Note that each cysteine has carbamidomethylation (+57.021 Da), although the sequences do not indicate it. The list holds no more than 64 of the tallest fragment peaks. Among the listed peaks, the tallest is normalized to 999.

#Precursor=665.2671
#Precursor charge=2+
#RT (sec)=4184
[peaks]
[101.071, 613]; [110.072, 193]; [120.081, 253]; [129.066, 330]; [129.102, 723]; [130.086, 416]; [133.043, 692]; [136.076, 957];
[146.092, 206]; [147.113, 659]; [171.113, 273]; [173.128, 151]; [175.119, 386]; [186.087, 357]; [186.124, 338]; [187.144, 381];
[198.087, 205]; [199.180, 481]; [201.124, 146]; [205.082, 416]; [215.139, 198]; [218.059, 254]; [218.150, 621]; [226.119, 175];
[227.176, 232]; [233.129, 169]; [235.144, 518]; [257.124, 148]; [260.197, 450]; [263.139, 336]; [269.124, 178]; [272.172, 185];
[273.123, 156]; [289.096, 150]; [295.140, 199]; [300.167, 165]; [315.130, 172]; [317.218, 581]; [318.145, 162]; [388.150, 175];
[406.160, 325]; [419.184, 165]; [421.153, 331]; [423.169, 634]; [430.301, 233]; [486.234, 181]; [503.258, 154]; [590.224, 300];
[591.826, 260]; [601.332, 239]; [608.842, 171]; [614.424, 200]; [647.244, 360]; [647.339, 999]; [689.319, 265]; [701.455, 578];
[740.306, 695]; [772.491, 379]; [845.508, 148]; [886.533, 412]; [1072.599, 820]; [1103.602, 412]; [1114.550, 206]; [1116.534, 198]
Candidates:
#1 YVCPYGPAGCAD (medium, 75%)
Measured neutral mass: 1328.520 Da
Identified fragments: 136.076 = imm. Y, 740.306 = b6, 133.043 = imm. C(cam), 423.169 = b3, 235.144 = a2, 205.082 = y2, 647.244 = y7, 263.139 = b2, 590.224 = y6

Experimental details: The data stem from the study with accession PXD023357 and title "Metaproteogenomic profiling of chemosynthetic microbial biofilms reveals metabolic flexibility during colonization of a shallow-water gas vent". Conditions of this sample: organism: microbial mat metagenome (Epsilon- and Gammaproteobacteria); material: filamentous microbial biofilm; setting: shallow-water marine gas vent, about 3 m depth; extract: total protein, Laemmli buffer and urea, in-gel trypsin digest; method: label-free nanoLC-MS/MS, C18, Q Exactive HF, data-dependent acquisition. The digest was prepared with trypsin.